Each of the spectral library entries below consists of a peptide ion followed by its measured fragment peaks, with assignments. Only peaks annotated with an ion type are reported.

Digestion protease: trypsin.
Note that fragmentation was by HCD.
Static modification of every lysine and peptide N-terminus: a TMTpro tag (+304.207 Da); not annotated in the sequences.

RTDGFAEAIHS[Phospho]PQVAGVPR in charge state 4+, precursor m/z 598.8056
110.0706;141[immonium H] 120.0800;26[immonium F] 175.1178;36[y(1)] 226.1171;50[int(PQ)] 255.1434;53[y(2)-NH3] 272.1701;59[y(2)] 339.1963;169[b(3)++] 412.2405;62[y(8)++]
428.2591;70[y(4)] 446.7507;29[y(9)-H3PO4++] 468.2486;44[b(10)+++] 499.2956;197[y(5)] 515.2800;100[y(10)-H3PO4++] 523.9141;47[b(11)+++] 541.2804;111[b(7)++] 564.2687;26[y(10)++]
574.3104;999[precursor-H3PO4++++] 574.5610;988[precursor-H3PO4++++ 13C] 576.7987;269[b(8)++] 633.3403;237[b(9)++] 701.8687;33[b(10)++] 709.3950;31[y(7)-NH3] 717.3788;23[b(4)-NH3] 726.4210;49[y(7)]
736.3804;134[b(11)-H3PO4++] 809.4226;40[y(16)-H3PO4++] 823.4731;240[y(8)] 892.4937;57[y(9)-H3PO4] 1029.5515;53[y(10)-H3PO4] 1081.5519;24[b(7)] 1152.5889;67[b(8)] 1237.6768;24[a(9)]
1265.6716;48[b(9)]
Probability: 99%